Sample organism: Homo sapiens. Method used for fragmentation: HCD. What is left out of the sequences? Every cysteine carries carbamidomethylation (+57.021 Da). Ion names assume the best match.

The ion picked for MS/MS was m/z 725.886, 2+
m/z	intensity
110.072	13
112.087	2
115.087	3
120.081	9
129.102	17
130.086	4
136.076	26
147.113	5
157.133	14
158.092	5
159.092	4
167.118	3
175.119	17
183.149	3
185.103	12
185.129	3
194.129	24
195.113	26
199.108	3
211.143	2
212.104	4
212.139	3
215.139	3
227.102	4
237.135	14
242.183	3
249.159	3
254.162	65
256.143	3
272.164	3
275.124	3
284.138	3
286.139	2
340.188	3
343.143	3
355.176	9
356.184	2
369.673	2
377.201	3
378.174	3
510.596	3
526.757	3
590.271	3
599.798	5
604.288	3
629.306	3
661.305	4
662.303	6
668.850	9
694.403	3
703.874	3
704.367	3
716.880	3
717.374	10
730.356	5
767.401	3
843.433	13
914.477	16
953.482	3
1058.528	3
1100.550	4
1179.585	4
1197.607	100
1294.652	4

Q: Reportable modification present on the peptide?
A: Negative.

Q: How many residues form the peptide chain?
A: Number of residues: 12.

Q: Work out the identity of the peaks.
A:
- 175.12: y1 +R
- 629.31: y5
- 730.36: y6 +T
- 843.43: y7 +L
- 914.48: y8 +A
- 1100.55: y9 +W
- 1197.61: y10 +P
- 254.16: b2 +PR
- 158.09: y1-17
- 378.17: y3-17
- 1179.59: y10-18
- 668.85: y11-17(2+)
- 237.14: b2-17
- 716.88: parent-18(2+)
- 717.37: parent-17(2+)
- 157.13: int AL-28
- 185.13: int AL
- 215.14: int LT
- 256.14: int PW-28
- 284.14: int PW
- 355.18: int PWA
- 112.09: R-17 immonium
- 120.08: F immonium
- 136.08: Y immonium
- 159.09: W immonium

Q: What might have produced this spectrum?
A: PRPWALTFSYGR (confidence 0.99)

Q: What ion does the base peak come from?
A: Ion: y10. m/z: 1197.607. Corresponds to the last 10 residues (PWALTFSYGR), charge 1+.

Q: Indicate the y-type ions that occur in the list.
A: y1, y5, y6, y7, y8, y9 and y10.

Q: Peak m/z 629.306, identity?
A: m/z 629.306 is due to y5, that is, the last 5 residues (FSYGR), charge 1+.